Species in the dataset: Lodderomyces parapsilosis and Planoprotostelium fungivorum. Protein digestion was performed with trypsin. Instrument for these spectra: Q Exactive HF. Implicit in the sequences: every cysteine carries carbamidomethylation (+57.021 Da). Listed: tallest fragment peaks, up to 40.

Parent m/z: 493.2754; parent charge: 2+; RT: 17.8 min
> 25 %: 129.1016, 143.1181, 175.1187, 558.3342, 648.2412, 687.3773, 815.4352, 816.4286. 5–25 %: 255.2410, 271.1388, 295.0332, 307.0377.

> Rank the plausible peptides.
AVQEAQAIR (prob. 0.99)

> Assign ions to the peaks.
y1 175.1187, y5 558.3342, y6 687.3773, y7 815.4352, a2 143.1181, AQA internal 271.1388

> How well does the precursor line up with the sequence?
We calculate m/z 493.2749, so the error is +1.0 ppm.

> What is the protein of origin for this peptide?
X8 domain-containing protein (PROFUN_02127, A0A2P6NZ70, Planoprotostelium fungivorum), residues 479 to 487.